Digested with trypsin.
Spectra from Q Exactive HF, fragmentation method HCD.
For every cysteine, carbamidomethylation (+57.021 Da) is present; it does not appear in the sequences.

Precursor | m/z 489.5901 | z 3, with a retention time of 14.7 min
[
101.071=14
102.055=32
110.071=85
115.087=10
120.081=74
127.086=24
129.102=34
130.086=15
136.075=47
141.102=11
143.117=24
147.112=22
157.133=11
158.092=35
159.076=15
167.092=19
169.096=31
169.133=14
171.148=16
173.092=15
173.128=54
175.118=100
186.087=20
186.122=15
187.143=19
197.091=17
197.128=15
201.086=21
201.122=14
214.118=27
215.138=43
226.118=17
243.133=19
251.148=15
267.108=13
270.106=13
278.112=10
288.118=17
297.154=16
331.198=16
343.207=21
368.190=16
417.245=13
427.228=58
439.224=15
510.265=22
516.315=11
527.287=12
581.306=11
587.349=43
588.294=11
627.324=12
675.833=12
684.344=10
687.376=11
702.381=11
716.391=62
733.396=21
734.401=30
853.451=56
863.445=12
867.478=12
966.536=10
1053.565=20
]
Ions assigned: 102.055 imm E; 110.071 imm H; 158.092 y1-NH3; 175.118 y1; 186.122 a2; 197.091 b2-NH3; 214.118 b2; 270.106 int(AES-H2O); 288.118 int(AES); 417.245 y3; 427.228 y7++; 516.315 y4; 527.287 y9++; 587.349 y5; 627.324 y11++; 675.833 y12-NH3++; 684.344 y12++; 716.391 y6; 853.451 y7; 966.536 y8; 1053.565 y9
Interpretation: VNAESLHEAVLER, 0.99
Mods: none | Mass error: -2.7 ppm | Intensity explained: 43% | Backbone bonds with an ion: 10 of 12 | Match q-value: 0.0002 | Neutral mass: 1465.748 Da | Order taken from the database: A3-E4, L11-E12